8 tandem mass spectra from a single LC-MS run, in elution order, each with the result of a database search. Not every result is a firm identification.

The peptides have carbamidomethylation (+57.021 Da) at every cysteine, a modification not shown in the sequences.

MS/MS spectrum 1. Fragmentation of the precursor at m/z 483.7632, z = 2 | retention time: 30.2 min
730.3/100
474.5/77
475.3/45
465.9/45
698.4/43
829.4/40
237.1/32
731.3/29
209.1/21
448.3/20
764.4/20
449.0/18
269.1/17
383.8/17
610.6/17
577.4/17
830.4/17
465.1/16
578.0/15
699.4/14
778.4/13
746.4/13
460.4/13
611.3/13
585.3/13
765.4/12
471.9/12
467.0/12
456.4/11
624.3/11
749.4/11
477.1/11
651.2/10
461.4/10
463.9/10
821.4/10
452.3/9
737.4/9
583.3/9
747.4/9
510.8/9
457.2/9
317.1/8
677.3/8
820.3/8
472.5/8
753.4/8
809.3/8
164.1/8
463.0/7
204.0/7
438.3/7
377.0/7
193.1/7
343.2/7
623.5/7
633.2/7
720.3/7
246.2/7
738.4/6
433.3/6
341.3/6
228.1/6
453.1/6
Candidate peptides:
* HMLELAPR: 0.85
Mods: none
Elemental formula: C42H71N13O11S
Residues whose order the peaks leave open: A6-R8
Explained peaks:
* 343.2 = y3
* 456.4 = y4
* 585.3 = y5
* 698.4 = y6
* 829.4 = y7
* 269.1 = b2
* 624.3 = b5
* 438.3 = y4-18
* 677.3 = b6-18
* 474.5 = precursor-18^2
* 699.4 = y6 isotope
* 830.4 = y7 isotope

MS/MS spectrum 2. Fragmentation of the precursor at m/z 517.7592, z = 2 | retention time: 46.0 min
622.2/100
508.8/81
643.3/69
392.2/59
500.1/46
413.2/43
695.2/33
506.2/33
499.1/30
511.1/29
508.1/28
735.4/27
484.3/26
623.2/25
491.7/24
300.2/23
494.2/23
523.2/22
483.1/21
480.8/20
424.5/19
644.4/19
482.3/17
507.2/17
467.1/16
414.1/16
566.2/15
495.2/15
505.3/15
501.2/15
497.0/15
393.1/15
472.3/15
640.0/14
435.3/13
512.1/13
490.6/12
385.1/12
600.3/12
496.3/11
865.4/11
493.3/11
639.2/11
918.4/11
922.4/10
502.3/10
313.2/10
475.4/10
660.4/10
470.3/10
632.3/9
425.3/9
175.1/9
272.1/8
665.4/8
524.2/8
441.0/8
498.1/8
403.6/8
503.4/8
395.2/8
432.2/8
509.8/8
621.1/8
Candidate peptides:
* ADLLVMGCR: 0.98
Mods: only the fixed ones
Elemental formula: C42H75N13O13S2
Residues whose order the peaks leave open: D2-L3, G7-C8
Explained peaks:
* 175.1 = y1
* 392.2 = y3
* 523.2 = y4
* 622.2 = y5
* 735.4 = y6
* 482.3 = y8^2
* 300.2 = b3
* 413.2 = b4
* 643.3 = b6
* 506.2 = y4-17
* 395.2 = b4-18
* 494.2 = b5-18
* 272.1 = a3
* 508.8 = precursor-18^2
* 393.1 = y3 isotope
* 414.1 = b4 isotope
* 524.2 = y4 isotope
* 623.2 = y5 isotope
* 644.4 = b6 isotope

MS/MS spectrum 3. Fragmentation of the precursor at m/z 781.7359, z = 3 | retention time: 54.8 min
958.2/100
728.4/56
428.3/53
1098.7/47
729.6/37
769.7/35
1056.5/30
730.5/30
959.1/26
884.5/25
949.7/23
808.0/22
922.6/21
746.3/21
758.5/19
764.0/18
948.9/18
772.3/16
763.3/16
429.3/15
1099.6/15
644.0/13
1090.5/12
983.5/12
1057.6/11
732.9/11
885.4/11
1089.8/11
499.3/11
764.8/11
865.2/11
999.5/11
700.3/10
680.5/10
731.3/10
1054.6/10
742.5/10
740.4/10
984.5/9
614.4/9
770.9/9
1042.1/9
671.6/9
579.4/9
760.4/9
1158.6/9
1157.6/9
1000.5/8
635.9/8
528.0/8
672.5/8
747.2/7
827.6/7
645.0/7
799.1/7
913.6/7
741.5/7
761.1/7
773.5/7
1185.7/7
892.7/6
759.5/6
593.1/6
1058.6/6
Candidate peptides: no peptide assigned

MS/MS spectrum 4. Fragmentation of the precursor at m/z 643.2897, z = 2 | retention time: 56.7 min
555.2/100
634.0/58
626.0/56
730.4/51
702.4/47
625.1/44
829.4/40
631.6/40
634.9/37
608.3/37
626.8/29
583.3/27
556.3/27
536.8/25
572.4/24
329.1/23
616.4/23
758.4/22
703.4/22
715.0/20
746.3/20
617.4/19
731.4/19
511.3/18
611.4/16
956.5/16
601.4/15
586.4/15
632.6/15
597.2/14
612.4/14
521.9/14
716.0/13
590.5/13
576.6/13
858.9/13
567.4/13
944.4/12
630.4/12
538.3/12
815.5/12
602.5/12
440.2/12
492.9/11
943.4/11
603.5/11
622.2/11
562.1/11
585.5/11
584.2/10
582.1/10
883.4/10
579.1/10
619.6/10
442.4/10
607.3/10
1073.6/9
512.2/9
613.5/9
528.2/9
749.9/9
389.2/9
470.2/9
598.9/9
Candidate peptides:
* NVDEASSLKCY: 0.80
* DWTHGGFFYR: 0.05
Explained peaks for the leading candidate:
* 470.2 = y3
* 583.3 = y4
* 536.8 = y9^2
* 586.4 = y10^2
* 329.1 = b3
* 616.4 = b6
* 944.4 = b9
* 440.2 = b4-18
* 511.3 = b5-18
* 634.0 = precursor-18^2
* 584.2 = y4 isotope

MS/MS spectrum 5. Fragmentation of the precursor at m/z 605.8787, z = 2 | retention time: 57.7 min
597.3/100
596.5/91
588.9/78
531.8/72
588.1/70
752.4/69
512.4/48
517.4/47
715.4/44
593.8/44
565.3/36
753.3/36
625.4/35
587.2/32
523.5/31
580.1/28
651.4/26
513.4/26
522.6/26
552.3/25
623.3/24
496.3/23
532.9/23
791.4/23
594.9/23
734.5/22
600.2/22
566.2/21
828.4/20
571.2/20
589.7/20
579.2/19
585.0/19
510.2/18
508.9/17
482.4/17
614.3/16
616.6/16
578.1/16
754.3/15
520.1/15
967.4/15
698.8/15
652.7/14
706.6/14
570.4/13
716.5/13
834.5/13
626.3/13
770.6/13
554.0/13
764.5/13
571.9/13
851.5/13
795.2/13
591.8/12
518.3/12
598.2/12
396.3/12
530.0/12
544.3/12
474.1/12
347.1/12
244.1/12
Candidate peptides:
* LGIVITSPALAR: 0.30
Explained peaks:
* 614.3 = y6
* 715.4 = y7
* 828.4 = y8
* 496.3 = b5
* 510.2 = y5-17
* 834.5 = b9-18
* 596.5 = precursor-18^2
* 716.5 = y7 isotope

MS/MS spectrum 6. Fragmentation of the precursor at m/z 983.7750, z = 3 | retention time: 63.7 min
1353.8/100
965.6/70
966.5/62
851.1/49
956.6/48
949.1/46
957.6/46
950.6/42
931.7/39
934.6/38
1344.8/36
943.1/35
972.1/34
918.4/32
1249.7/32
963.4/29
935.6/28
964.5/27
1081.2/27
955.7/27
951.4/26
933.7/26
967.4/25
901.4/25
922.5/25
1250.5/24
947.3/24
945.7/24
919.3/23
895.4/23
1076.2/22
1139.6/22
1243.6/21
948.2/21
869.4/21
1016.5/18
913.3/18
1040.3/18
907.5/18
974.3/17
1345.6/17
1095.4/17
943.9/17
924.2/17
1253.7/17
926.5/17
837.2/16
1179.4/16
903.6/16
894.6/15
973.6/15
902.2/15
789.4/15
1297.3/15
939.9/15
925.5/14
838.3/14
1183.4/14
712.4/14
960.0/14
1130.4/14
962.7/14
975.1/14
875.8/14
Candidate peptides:
* TFFIHCNESLPEAEGEVAEDDDSLPK: 0.90
Mods: only the fixed ones
Elemental formula: C127H189N31O48S
Residues whose order the peaks leave open: T1-S9, P11-E16, V17-A18, P25-K26
Explained peaks:
* 789.4 = y7
* 918.4 = y8
* 851.1 = y16^2
* 907.5 = y17^2
* 1249.7 = b10
* 931.7 = b16^2
* 1016.5 = b18^2
* 1081.2 = b19^2
* 1253.7 = b22^2
* 1297.3 = b23^2
* 1353.8 = b24^2
* 972.1 = b17-18^2
* 1344.8 = b24-18^2
* 901.4 = y8-17 or y24^3
* 919.3 = y8 isotope
* 1250.5 = b10 isotope

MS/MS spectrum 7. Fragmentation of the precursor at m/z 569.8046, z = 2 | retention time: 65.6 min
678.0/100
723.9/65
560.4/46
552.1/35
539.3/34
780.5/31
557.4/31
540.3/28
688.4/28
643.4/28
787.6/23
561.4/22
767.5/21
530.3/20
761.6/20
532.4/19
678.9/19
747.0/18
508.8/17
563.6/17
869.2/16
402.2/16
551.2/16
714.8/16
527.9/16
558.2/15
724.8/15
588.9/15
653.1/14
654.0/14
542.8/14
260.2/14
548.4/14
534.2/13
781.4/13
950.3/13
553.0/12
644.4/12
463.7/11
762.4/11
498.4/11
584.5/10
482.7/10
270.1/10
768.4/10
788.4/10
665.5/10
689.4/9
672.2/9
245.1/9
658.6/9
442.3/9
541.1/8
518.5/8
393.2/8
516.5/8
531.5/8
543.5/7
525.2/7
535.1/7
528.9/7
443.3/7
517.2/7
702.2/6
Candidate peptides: no confident match

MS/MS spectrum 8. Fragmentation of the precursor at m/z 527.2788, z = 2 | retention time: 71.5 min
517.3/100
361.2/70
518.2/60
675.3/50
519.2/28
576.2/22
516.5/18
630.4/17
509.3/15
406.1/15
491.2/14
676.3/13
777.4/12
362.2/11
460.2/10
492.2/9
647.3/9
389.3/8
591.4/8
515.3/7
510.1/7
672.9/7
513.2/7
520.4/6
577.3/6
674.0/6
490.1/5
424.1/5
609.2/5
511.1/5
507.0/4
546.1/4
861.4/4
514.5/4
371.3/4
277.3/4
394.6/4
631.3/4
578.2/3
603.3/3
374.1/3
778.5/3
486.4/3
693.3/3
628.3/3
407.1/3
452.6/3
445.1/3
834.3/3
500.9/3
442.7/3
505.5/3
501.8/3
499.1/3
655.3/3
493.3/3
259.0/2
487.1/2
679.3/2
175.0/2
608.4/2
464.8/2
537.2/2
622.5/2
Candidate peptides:
* EFFLGVWR: 0.90
Mods: none
Elemental formula: C53H72N12O11
Residues whose order the peaks leave open: E1-F2
Explained peaks:
* 175.0 = y1
* 361.2 = y2
* 460.2 = y3
* 517.3 = y4
* 630.4 = y5
* 777.4 = y6
* 389.3 = y6^2
* 277.3 = b2
* 424.1 = b3
* 537.2 = b4
* 693.3 = b6
* 406.1 = b3-18
* 576.2 = b5-18
* 675.3 = b6-18
* 861.4 = b7-18
* 509.3 = a4
* 362.2 = y2 isotope
* 407.1 = b3-18 isotope
* 577.3 = b5-18 isotope
* 631.3 = y5 isotope
* 676.3 = b6-18 isotope
* 778.5 = y6 isotope

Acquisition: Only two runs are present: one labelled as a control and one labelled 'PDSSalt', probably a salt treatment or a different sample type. Enzyme used for proteolysis: trypsin. Peptides were fragmented with CID. Low-resolution MS/MS; allow 0.5 m/z on fragment masses.